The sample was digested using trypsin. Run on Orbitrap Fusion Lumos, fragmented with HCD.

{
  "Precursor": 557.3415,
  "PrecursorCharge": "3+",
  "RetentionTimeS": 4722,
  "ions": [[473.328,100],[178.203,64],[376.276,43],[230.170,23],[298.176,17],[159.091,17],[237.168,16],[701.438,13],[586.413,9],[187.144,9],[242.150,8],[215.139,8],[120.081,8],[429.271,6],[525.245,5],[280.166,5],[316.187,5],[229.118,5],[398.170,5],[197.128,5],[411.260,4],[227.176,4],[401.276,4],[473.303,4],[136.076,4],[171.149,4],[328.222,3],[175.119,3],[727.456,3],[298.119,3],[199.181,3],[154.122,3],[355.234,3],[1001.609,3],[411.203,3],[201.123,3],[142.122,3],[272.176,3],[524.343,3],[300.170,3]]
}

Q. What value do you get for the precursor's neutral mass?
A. Mass (neutral) 1669.003 Da, computed as (m/z − 1.00728) × 3.

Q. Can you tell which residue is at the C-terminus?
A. K = lysine.

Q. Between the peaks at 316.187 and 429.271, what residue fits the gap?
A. The gap equals 113.084 and corresponds to leucine or isoleucine (L/I), which has a residue mass of 113.084.

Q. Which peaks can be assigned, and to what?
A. y1 = 376.276; y2 = 473.328; y2^2 = 237.168; y3 = 586.413; y4 = 701.438; b2 = 215.139; b3 = 316.187; b4 = 429.271; b2-H2O = 197.128; b3-H2O = 298.176; b4-H2O = 411.260; b5-H2O = 524.343; a2 = 187.144; a4 = 401.276; int LL-CO = 199.181; int LD-CO = 201.123; int LL = 227.176; int LD = 229.118; int LQ = 242.150; int WL-CO = 272.176; int WL = 300.170; int TLL = 328.222; int LLQ = 355.234; imm(W) = 159.091; tag ion = 230.170

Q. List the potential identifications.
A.
1. ITTLLQWLDLPK[TMT6plex] (prob. 0.99)

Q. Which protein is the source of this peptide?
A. Ectonucleotide pyrophosphatase/phosphodiesterase family member 3 (Enpp3, Q6DYE8), residues 299 to 310.

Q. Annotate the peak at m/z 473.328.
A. The identity of the m/z 473.328 peak is y2: the last 2 residues (PK), charge 1+.